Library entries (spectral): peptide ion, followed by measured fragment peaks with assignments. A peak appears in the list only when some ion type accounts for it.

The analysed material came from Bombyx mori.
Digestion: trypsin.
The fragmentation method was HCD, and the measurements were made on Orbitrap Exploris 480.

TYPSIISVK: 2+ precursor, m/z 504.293
129.10:37[y1-H2O] 130.09:33[y1-NH3] 136.08:53[imm Y] 147.11:55[y1] 237.12:100[a2]
246.18:5[y2] 265.12:5[b2] 280.17:7[int. PSI-H2O] 298.18:12[int. PSI] 333.21:10[y3]
372.24:19[y7^2] 446.30:8[y4] 498.29:5[int. PSIIS] 559.38:6[y5] 646.42:19[y6]
743.47:38[y7]
Chance of being right: 0.99

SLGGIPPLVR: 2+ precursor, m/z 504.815
158.09:6[y1-NH3] 173.13:78[a2] 175.12:41[y1] 201.12:21[b2] 228.14:6[int. LGG]
258.15:6[b3] 291.19:11[y5^2] 315.17:19[b4] 484.33:7[y4] 564.35:14[y5-NH3]
581.38:100[y5] 808.51:70[y8]
Chance of being right: 0.99

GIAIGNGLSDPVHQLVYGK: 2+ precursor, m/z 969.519
171.11:45[b2] 204.14:30[y2] 242.15:100[b3] 367.20:33[y3] 583.32:37[b7]
706.88:17[y13^2] 844.47:16[y7] 1040.59:50[y9] 1155.62:13[y10] 1242.66:20[y11]
1412.76:15[y13]
Chance of being right: 0.90

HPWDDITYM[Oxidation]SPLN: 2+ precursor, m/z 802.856
157.10:12[int. SP-CO] 159.09:7[imm W] 183.15:91[int. PL-CO] 185.09:20[int. SP] 211.14:78[int. PL]
215.14:9[int. IT] 217.06:15[int. M[Oxidation]S-H2O] 229.12:7[y2-NH3] 235.08:9[int. M[Oxidation]S] 235.12:50[b2]
246.15:25[y2] 280.17:8[int. SPL-H2O] 298.18:22[int. SPL] 325.19:8[y3-H2O] 326.17:18[y3-NH3]
343.20:100[y3] 403.19:14[b3-H2O] 413.21:10[y4-NH3] 424.19:7[b7-H2O^2] 430.23:35[y4]
505.72:15[b8-H2O^2] 514.19:14[int. PWDD] 627.27:8[int. PWDDI] 633.24:16[b5-H2O] 651.25:9[b5]
736.34:9[a6] 746.32:14[b6-H2O] 764.34:20[b6] 847.37:34[b7-H2O] 865.39:31[b7]
1000.45:11[a8] 1010.43:28[b8-H2O] 1028.45:40[b8] 1157.47:10[b9-H2O] 1175.49:18[b9]
1198.52:15[b10-CH4SO] 1244.50:35[b10-H2O] 1262.52:31[b10]
Chance of being right: 0.99

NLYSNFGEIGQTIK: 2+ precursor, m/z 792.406
200.14:100[a2] 228.13:38[b2] 260.20:7[y2] 325.19:6[int. QTI-H2O] 343.20:8[int. QTI]
361.24:8[y3] 373.19:6[b3-H2O] 391.20:29[b3] 546.33:25[y5] 659.41:15[y6]
783.40:7[p-H2O^2] 845.47:37[y8] 992.54:17[y9] 1106.59:15[y10] 1176.59:6[y11-NH3]
1193.62:40[y11] 1356.68:22[y12]
Chance of being right: 0.99

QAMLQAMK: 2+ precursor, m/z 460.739
101.07:26[a1] 104.05:100[imm M] 129.10:46[y1-H2O] 130.09:35[y1-NH3] 147.11:66[y1]
172.11:24[a2] 175.09:9[int. AM-CO] 182.09:28[b2-H2O] 183.08:13[b2-NH3] 200.10:20[b2]
203.09:5[int. AM] 217.14:14[int. ML-CO] 242.15:16[int. LQ] 245.13:4[int. ML] 260.14:5[y2-H2O]
278.15:34[y2] 295.67:3[y5^2] 313.13:17[b3-H2O] 313.19:17[int. LQA] 314.12:21[b3-NH3]
331.14:10[b3] 349.19:42[y3] 373.19:11[int. MLQ] 416.23:3[a4] 426.22:12[b4-H2O]
427.20:9[b4-NH3] 444.23:11[b4] 451.73:44[p-H2O^2] 477.25:33[y4] 554.28:35[b5-H2O]
573.30:4[y5-NH3] 590.34:53[y5] 625.31:38[b6-H2O] 721.37:31[y6] 756.36:7[b7-H2O]
792.42:13[y7]
Chance of being right: 0.99